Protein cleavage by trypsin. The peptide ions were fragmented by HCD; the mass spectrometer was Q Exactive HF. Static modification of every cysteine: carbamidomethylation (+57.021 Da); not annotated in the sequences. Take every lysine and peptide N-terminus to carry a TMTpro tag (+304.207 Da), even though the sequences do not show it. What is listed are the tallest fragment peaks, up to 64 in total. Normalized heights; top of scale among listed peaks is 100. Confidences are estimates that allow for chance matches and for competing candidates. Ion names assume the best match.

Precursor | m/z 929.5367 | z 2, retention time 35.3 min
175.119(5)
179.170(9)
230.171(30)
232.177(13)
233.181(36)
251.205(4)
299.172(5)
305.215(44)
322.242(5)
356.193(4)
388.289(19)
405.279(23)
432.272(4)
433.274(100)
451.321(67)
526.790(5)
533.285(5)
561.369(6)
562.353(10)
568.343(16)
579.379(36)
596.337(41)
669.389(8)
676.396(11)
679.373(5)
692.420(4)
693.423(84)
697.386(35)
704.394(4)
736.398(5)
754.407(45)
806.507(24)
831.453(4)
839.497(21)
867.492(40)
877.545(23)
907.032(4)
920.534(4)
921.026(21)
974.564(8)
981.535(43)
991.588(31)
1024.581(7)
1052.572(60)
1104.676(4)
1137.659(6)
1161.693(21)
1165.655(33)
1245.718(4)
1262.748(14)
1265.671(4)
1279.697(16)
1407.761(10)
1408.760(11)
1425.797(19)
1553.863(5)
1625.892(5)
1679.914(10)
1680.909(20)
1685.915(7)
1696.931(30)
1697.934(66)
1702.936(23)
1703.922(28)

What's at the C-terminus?
K, that is, lysine.

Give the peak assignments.
451.32 y1, 579.38 y2, 693.42 y3, 806.51 y4, 877.55 y5, 991.59 y6, 1104.68 y7, 1161.69 y8, 1262.75 y9, 1425.80 y10, 433.27 b1, 596.34 b2, 697.39 b3, 754.41 b4, 867.49 b5, 981.54 b6, 1052.57 b7, 1165.66 b8, 1279.70 b9, 1407.76 b10, 561.37 y2-H2O, 562.35 y2-NH3, 676.40 y3-NH3, 974.56 y6-NH3, 1245.72 y9-NH3, 679.37 b3-H2O, 736.40 b4-H2O, 405.28 a1, 568.34 a2, 669.39 a3, 839.50 a5, 1024.58 a7, 1137.66 a8, 920.53 prec-H2O++, 921.03 prec-NH3++, 299.17 internal INA, 356.19 internal INQ, 305.22 intact tag, 1408.76 b10 M+1

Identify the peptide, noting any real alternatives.
QYTGINAINQK
Confidence: 0.99